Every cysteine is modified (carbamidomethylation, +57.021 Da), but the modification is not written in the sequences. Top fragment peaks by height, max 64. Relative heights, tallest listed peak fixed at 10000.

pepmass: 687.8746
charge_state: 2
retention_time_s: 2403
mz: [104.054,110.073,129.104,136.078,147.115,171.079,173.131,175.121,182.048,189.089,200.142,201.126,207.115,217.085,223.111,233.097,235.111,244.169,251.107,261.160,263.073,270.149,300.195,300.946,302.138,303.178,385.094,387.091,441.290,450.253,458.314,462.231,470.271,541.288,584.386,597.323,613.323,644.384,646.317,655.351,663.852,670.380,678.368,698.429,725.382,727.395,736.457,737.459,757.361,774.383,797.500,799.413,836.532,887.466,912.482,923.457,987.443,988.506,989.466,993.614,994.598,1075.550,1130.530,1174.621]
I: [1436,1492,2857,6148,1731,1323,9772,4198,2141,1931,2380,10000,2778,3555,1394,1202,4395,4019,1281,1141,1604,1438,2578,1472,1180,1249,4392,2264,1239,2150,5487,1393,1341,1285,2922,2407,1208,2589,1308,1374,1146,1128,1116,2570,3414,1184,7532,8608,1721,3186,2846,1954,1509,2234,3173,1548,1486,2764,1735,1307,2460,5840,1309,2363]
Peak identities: [(147.115, "y1 +K"), (261.160, "y2 +N"), (646.317, "y5 +QEQ"), (774.383, "y6 +Q"), (887.466, "y7 +I"), (988.506, "y8 +T"), (1075.550, "y9 +S"), (1174.621, "y10 +V"), (201.126, "b2 +SI"), (300.195, "b3 +V"), (129.104, "y1-H2O"), (757.361, "y6-NH3"), (470.271, "b5-H2O"), (173.131, "a2")]
Likeliest peptide: SIVSTIQQEQNK (almost certain)
Mods: none
Elemental formula: C57H99N17O22
Explained intensity: 29%
Bond coverage: 8 of 11
From protein: RNA polymerase recycling motor HelD (helD, A0AAW9JSN7)
Location: 206-217
Taxon: Carnobacterium maltaromaticum
Measured neutral mass: 1373.735 Da
Residues the ladder does not order: S1-I2, Q8-Q10

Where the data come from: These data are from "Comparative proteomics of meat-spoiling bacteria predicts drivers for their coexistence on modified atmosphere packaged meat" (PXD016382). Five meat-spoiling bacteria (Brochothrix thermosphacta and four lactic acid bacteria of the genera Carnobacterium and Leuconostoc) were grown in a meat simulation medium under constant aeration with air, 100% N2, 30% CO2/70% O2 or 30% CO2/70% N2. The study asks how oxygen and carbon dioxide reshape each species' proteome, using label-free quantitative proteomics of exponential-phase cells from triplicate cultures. Sample details: material: bacterial cells; medium: meat simulation medium; time: exponential growth phase. The protease here was trypsin. Instrument used: Q Exactive HF-X. Fragmentation used: HCD.